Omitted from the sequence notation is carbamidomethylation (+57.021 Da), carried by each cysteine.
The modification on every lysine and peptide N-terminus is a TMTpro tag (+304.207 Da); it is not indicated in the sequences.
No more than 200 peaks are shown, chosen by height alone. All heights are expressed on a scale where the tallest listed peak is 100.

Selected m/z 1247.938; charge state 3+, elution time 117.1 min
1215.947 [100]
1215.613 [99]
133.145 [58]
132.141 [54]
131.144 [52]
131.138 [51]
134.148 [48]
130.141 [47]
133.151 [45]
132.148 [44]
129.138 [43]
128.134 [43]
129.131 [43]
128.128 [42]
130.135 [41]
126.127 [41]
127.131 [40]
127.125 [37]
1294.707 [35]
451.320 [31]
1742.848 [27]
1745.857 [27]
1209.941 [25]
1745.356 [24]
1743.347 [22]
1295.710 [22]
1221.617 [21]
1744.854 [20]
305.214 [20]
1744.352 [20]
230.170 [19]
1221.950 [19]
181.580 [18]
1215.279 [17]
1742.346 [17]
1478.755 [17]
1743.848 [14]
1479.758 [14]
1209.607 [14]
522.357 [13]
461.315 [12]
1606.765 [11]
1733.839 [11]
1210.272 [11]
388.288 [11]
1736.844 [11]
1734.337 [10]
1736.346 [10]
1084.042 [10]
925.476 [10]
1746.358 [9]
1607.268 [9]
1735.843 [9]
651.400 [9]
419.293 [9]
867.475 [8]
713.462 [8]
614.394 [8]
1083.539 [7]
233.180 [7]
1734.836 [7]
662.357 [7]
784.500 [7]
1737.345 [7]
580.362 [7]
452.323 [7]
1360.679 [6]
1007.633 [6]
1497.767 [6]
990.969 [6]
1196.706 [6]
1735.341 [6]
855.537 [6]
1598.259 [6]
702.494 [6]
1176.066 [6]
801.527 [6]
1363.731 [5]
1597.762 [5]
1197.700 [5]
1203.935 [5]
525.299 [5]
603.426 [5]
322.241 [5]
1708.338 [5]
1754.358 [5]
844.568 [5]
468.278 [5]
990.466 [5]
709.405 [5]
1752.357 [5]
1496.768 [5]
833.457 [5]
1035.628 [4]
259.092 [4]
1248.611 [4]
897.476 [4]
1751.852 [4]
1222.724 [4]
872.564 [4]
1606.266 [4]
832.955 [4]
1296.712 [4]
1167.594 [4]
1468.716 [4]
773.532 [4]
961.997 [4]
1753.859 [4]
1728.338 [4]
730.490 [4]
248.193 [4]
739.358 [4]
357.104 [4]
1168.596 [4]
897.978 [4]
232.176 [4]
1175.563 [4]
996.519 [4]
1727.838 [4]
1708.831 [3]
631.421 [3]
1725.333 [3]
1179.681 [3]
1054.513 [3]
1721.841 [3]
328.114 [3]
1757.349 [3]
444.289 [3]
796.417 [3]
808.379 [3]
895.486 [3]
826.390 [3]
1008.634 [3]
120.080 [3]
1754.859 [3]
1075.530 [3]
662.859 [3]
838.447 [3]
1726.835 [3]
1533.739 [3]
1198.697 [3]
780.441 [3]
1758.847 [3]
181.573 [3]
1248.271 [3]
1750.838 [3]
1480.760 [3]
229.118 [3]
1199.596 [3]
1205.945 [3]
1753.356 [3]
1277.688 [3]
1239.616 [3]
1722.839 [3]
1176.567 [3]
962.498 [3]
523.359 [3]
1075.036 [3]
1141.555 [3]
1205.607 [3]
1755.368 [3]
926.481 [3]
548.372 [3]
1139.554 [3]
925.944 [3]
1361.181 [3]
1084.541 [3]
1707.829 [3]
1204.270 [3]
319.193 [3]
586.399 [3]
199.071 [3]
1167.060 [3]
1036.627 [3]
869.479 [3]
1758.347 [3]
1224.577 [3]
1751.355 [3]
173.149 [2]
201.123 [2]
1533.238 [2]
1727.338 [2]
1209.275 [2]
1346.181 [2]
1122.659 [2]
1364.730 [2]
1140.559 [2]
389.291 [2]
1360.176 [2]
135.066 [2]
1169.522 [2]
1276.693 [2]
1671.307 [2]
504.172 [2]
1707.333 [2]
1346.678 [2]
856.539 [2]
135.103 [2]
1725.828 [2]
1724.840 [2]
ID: RGLVAAYSGDS[+79.9663]DNEEELVERLESEEEK - 99%
Modifications: phosphorylation on S11; Monoisotopic mass: 3740.7915 Da; Intensity explained: 55%; Cleavages seen: 20 of 26; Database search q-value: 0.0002; Measured neutral mass: 3740.792 Da; Residues the ladder does not order: G2-L3, S11-D12, N13-E14, L17-E19, R20-L21
Annotation: tag reporter at 126.127; tag reporter at 127.125; tag reporter at 127.131; tag reporter at 128.128; tag reporter at 128.134; tag reporter at 129.131; tag reporter at 129.138; tag reporter at 130.135; tag reporter at 130.141; tag reporter at 131.138; tag reporter at 131.144; tag reporter at 132.141; tag reporter at 132.148; tag reporter at 133.145; tag reporter at 133.151; tag reporter at 134.148; whole tag at 305.214; y1 at 451.320; y1 iso1 at 452.323; b1 at 461.315; y2 at 580.362; a3 at 603.426; b3-NH3 at 614.394; b3 at 631.421; y8^2 at 662.357; y8^2 iso1 at 662.859; a4 at 702.494; y3 at 709.405; b4-NH3 at 713.462; b4 at 730.490; a5 at 773.532; b5-NH3 at 784.500; b5 at 801.527; y11^2 at 832.955; y11^2 iso1 at 833.457; y4 at 838.447; a6 at 844.568; b6-NH3 at 855.537; b6-NH3 iso1 at 856.539; b6 at 872.564; y12^2 at 897.476; y12^2 iso1 at 897.978; y5 at 925.476; b15-H3PO4^2 at 925.944; y5 iso1 at 926.481; y13^2 at 961.997; y13^2 iso1 at 962.498; b16-H3PO4^2 at 990.466; b16-H3PO4^2 iso1 at 990.969; a7 at 1007.633; a7 iso1 at 1008.634; b7 at 1035.628; b7 iso1 at 1036.627; y6 at 1054.513; y15-NH3^2 at 1075.036; y15-NH3^2 iso1 at 1075.530; y15^2 at 1083.539; y15^2 iso1 at 1084.042; y15^2 iso2 at 1084.541; b8 at 1122.659; y17-H3PO4^2 at 1175.563; y17-H3PO4^2 iso1 at 1176.066; y17-H3PO4^2 iso2 at 1176.567; b9 at 1179.681; parent-H3PO4^3 at 1215.279; b10-H2O at 1276.693; b10-NH3 at 1277.688; b10 at 1294.707; b10 iso1 at 1295.710; b10 iso2 at 1296.712; b22-H3PO4^2 at 1360.176; b22-H3PO4^2 iso1 at 1360.679; b22-H3PO4^2 iso2 at 1361.181; b11-H3PO4 at 1363.731; b11-H3PO4 iso1 at 1364.730; b12-H3PO4 at 1478.755; b12-H3PO4 iso1 at 1479.758; b12-H3PO4 iso2 at 1480.760; b14-H3PO4 at 1721.841; b14-H3PO4 iso1 at 1722.839

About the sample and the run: organism=Mus musculus. Conditions of this sample: material: bone marrow-derived macrophages. The digesting enzyme was trypsin. For these measurements the instrument was Orbitrap Eclipse and fragmentation was done by HCD.